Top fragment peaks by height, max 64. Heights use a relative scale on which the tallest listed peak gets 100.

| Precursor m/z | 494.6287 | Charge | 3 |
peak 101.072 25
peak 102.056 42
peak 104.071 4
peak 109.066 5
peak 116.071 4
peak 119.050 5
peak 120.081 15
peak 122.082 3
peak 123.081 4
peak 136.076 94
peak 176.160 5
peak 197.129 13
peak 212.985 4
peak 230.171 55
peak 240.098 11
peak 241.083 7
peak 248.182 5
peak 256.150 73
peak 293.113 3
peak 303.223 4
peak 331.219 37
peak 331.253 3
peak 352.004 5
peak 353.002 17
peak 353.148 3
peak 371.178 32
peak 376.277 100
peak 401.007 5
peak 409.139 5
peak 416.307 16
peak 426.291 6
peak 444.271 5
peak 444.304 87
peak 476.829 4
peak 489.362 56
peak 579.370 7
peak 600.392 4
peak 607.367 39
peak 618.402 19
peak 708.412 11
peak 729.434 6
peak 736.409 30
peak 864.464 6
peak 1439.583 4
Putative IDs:
1. (+229.16)-TIYEQELK(+229.16), 0.99
Formula: C62[13C]8H114N12[15N]2O20
Theoretical neutral mass: 1480.8543 Da
Precursor error: +6.7 ppm
Intensity explained: 73%
Bond coverage: 7 of 7
Residues the ladder does not order: none
Marked peaks:
ion	m/z
y1	376.277
y2	489.362
y3	618.402
b1	331.219
b2	444.304
b3	607.367
b4	736.409
b5	864.464
y3-18	600.392
y4-17	729.434
b2-18	426.291
a1	303.223
a2	416.307
a3	579.370
a4	708.412
internal-YE	293.113
imm(Q)	101.072
imm(E)	102.056
imm(Y)	136.076
cleaved tag	230.171

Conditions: The digestion used trypsin. The instrument was Q Exactive HF.